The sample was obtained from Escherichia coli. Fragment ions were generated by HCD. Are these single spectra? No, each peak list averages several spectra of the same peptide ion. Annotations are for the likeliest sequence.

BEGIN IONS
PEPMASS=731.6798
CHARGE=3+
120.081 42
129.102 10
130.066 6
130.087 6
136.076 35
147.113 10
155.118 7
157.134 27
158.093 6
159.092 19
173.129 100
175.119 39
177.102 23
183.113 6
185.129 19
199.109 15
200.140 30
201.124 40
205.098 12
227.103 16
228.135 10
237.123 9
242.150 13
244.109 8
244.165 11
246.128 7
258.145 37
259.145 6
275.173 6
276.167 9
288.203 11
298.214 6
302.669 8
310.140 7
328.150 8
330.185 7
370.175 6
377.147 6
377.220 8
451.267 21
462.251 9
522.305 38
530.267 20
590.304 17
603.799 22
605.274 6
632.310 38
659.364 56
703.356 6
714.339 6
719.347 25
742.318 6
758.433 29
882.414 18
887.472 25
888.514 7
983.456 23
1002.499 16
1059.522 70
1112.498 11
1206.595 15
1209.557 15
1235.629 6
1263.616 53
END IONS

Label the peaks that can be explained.
immonium Y = 136.076; a2+ = 157.134; y1-NH3+ = 158.093; immonium W = 159.092; y1+ = 175.119; b2+ = 185.129; y2-NH3+ = 259.145; y2+ = 276.167; b3+ = 298.214; internal PET-H2O = 310.140; internal PET = 328.150; y3+ = 462.251; y4+ = 590.304; y9++ = 605.274; y5+ = 719.347; y6+ = 882.414; y7+ = 983.456; y8+ = 1112.498; y9+ = 1209.557

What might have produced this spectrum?
1. AILQGWEDAPETYEQWTR 99%

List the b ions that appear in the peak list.
b2 and b3.

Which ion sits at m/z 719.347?
Ion: y5+. m/z: 719.347. Corresponds to the last 5 residues (EQWTR), charge 1+.

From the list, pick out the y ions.
y1, y2, y3, y4, y5, y6, y7, y8 and y9.